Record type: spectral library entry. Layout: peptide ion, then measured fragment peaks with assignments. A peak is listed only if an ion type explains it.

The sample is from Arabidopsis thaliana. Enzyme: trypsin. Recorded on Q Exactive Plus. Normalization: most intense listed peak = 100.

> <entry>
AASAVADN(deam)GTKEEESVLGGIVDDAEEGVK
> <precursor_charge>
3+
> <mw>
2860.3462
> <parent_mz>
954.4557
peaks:
peak 212.102 9 b3-H2O
peak 228.133 8 int. LGG
peak 230.114 10 b3
peak 242.149 5 int. AVA
peak 258.144 6 int. KE
peak 283.140 21 b4-H2O
peak 301.151 20 b4
peak 303.203 12 y3
peak 329.182 11 int. ASAV
peak 372.223 12 a5
peak 382.208 12 b5-H2O
peak 400.219 28 b5
peak 432.244 13 y4
peak 453.244 6 b6-H2O
peak 471.255 10 b6
peak 561.289 7 y5
peak 586.283 7 b7
peak 632.327 17 y6
peak 722.316 22 b15-H2O 2+
peak 731.324 11 b15 2+
peak 747.351 16 y7
peak 771.849 5 b16-H2O 2+
peak 772.354 6 b16-H2O 2+ 13C
peak 859.377 6 b10
peak 862.378 44 y8
peak 961.445 71 y9
peak 1074.531 17 y10
peak 1131.552 39 y11
peak 1138.542 6 y22 2+
peak 1188.572 100 y12
peak 1231.568 7 y24 2+
peak 1245.558 5 b13
peak 1301.652 41 y13
peak 1374.605 7 b14
peak 1443.615 10 b15-H2O
peak 1461.628 9 b15
peak 1560.698 10 b16
How sure: fairly confident

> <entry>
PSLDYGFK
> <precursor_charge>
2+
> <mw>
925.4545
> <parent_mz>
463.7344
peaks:
peak 70.066 100 imm. P
peak 84.081 10 imm. K-NH3
peak 86.097 36 imm. L/I
peak 120.081 27 imm. F
peak 129.102 11 y1-H2O
peak 130.086 7 y1-NH3
peak 136.076 7 imm. Y
peak 147.113 12 y1
peak 157.097 12 a2
peak 167.081 2 b2-H2O
peak 173.128 3 int. SL-CO
peak 185.092 10 b2
peak 201.123 2 int. SL
peak 279.095 2 int. DY
peak 280.165 2 b3-H2O
peak 294.181 5 y2
peak 316.149 2 int. SLD
peak 336.119 3 int. DYG
peak 351.201 8 y3
peak 413.201 5 b4
peak 514.265 12 y4
peak 629.291 6 y5
peak 742.377 9 y6
peak 811.400 1 y7-H2O
peak 829.407 24 y7
How sure: confident

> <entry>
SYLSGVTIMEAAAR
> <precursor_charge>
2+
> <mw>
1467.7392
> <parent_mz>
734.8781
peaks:
peak 102.055 5 imm. E
peak 136.076 45 imm. Y
peak 158.093 4 y1-NH3
peak 173.128 7 int. LS-CO
peak 175.119 20 y1
peak 201.123 14 int. LS
peak 215.140 4 int. TI
peak 223.108 97 a2
peak 240.135 8 int. LSG-H2O
peak 244.129 5 int. SGV
peak 246.156 7 y2
peak 251.102 85 b2
peak 258.145 10 int. LSG
peak 317.191 4 y3
peak 346.176 6 b3-H2O
peak 357.212 5 int. LSGV
peak 364.187 17 b3
peak 388.229 14 y4
peak 451.220 5 b4
peak 490.227 4 b5-H2O
peak 508.241 4 b5
peak 517.275 9 y5
peak 607.303 4 b6
peak 648.313 34 y6
peak 761.398 26 y7
peak 862.445 98 y8
peak 961.512 17 y9
peak 1018.533 49 y10
peak 1105.568 100 y11
peak 1218.657 21 y12
How sure: confident

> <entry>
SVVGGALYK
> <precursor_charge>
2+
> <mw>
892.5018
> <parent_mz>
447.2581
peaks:
peak 72.081 61 imm. V
peak 84.081 14 imm. K-NH3
peak 86.097 62 imm. L/I
peak 129.102 25 y1-H2O
peak 130.086 6 y1-NH3
peak 136.076 5 imm. Y
peak 147.113 13 y1
peak 159.113 100 a2
peak 186.087 3 int. GGA
peak 187.108 33 b2
peak 242.150 3 int. GAL
peak 285.156 5 int. VGGA
peak 299.171 8 int. GGAL
peak 310.176 16 y2
peak 423.262 4 y3
peak 551.323 4 y5
peak 608.340 22 y6
peak 707.408 35 y7
How sure: confident

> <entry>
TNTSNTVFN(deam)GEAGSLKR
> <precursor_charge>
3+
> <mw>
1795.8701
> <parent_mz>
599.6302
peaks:
peak 129.066 17 int. AG
peak 171.076 22 int. TS-H2O
peak 173.128 24 int. TV-CO
peak 175.119 19 y1
peak 188.102 15 a2
peak 189.088 9 int. TS
peak 199.071 12 b2-NH3
peak 201.124 21 int. TV
peak 216.098 92 b2
peak 263.103 12 int. FN(deam)
peak 285.119 20 int. NTS-H2O
peak 299.132 12 b3-H2O
peak 303.129 19 int. NTS
peak 315.166 11 int. NTV
peak 316.198 16 y6 2+
peak 317.147 16 b3
peak 386.165 19 b4-H2O
peak 404.180 9 b4
peak 409.230 12 y8 2+
peak 416.299 11 y3
peak 466.744 25 y9 2+
peak 540.274 54 y10 2+
peak 560.353 39 y5
peak 589.813 10 y11 2+
peak 601.262 11 b6-H2O
peak 602.245 9 b6-NH3
peak 631.391 45 y6
peak 697.358 9 y13 2+
peak 701.310 9 b7-NH3
peak 760.429 11 y7
peak 791.404 16 y15 2+
peak 817.449 45 y8
peak 932.480 100 y9
peak 1079.546 99 y10
peak 1178.619 15 y11
How sure: confident

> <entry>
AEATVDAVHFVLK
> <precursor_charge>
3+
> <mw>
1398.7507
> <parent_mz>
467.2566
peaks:
peak 102.055 32 imm. E
peak 110.072 28 imm. H
peak 120.081 45 imm. F
peak 129.102 38 y1-H2O
peak 130.086 18 y1-NH3
peak 147.112 30 y1
peak 173.092 100 a2
peak 201.087 50 b2
peak 260.197 14 y2
peak 464.765 8 y8 2+
peak 506.332 9 y4
peak 514.293 8 y9 2+
peak 643.394 15 y5
peak 742.458 8 y6
peak 813.500 11 y7
peak 928.523 32 y8
peak 1027.588 11 y9
How sure: confident